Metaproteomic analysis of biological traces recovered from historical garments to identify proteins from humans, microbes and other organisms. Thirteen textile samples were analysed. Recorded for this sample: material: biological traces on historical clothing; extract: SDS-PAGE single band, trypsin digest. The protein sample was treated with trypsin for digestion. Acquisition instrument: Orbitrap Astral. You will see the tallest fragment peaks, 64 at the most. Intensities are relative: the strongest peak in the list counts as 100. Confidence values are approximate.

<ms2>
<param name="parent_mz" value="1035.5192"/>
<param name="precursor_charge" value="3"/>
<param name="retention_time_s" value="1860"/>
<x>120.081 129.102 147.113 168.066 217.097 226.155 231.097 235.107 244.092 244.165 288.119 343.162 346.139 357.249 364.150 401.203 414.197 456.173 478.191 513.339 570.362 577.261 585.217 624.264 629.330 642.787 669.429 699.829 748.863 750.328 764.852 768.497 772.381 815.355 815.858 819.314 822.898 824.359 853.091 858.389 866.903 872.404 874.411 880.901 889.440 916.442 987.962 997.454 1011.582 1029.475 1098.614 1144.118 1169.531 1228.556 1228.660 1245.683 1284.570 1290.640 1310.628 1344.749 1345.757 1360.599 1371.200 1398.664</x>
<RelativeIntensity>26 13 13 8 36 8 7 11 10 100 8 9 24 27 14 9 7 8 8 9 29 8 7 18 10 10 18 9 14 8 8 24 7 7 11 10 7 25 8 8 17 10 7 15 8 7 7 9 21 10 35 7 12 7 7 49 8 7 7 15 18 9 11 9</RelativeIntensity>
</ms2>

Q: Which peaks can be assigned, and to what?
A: y2 = 244.17, y12 = 1245.68, b2-H2O = 217.10, y11 = 1098.61, y6 = 570.36, y3 = 357.25, Imm-F = 120.08, b15++ = 824.36, y8 = 768.50, b3-H2O = 346.14, y10 = 1011.58, b11++ = 624.26, y7 = 669.43, y13 isotope = 1345.76, b16++ = 880.90, y13 = 1344.75, b3 = 364.15, y1 = 147.11, y1-H2O = 129.10, y26++ = 1371.20, b2 = 235.11, b15-H2O++ isotope = 815.86, int DQ = 244.09, b7 = 819.31, y5 = 513.34, b12 = 1360.60, int NEV = 343.16, int ITEG = 401.20, int PDQD = 456.17, int TEG = 288.12, y2-H2O = 226.16, int FSNE = 478.19, b15-H2O++ = 815.36, int PDQDE = 585.22, int TE = 231.10, y12-NH3 = 1228.66

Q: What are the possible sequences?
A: {"FSEPDQDEKGNITEGLVFSNEVVGGVIPK": "99%"}